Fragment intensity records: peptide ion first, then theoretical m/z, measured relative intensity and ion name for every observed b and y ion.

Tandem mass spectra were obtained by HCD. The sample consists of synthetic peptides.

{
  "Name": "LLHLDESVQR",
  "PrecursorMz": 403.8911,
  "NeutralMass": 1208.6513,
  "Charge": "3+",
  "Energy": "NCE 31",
  "mass": [175.119,201.627,227.175,245.143,296.676,303.178,361.198,364.234,402.246,477.318,489.278,492.249,548.791,592.345,618.321,721.388,733.348,808.420,846.432],
  "rel_int": [0.550,0.050,0.050,0.030,0.070,1.000,0.030,0.460,0.560,0.080,0.570,0.220,0.060,0.230,0.110,0.150,0.110,0.090,0.190],
  "label": ["y1","y3^2","b2","y4^2","b5^2","y2","b6^2","b3","y3","b4","y4","y8^2","y9^2","b5","y5","b6","y6","b7","y7"]
}

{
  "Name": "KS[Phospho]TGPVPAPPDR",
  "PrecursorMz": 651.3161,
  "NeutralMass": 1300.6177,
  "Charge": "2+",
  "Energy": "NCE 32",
  "mass": [175.119,296.101,326.674,387.199,484.251,555.289,650.291,652.341,751.410,818.381,848.462,905.484,1006.532,1173.530],
  "rel_int": [0.200,0.050,0.070,0.040,0.340,0.040,0.030,1.000,0.040,0.040,0.230,0.210,0.390,0.030],
  "label": ["y1","b2","y6^2","y3","y4","y5","b6","y6","y7","b8","y8","y9","y10","y11"]
}

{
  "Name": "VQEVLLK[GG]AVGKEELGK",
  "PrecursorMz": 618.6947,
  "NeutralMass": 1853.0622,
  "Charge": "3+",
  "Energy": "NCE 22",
  "mass": [204.134,228.134,317.218,357.177,456.245,569.329,575.304,586.835,643.377,682.413,699.919,749.454,760.420,813.975,878.004],
  "rel_int": [0.010,0.280,0.010,0.080,0.030,0.010,0.010,0.030,0.060,0.010,0.140,0.190,0.020,1.000,0.100],
  "label": ["y2","b2","y3","b3","b4","b5","y5","y10^2","y11^2","b6","y12^2","y13^2","y7","y14^2","y15^2"]
}

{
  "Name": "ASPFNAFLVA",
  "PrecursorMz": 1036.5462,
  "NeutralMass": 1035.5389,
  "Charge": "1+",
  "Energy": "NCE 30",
  "mass": [403.198,517.241,588.278,735.346,848.430,947.499],
  "rel_int": [0.110,0.650,1.000,0.660,0.570,0.110],
  "label": ["b4","b5","b6","b7","b8","b9"]
}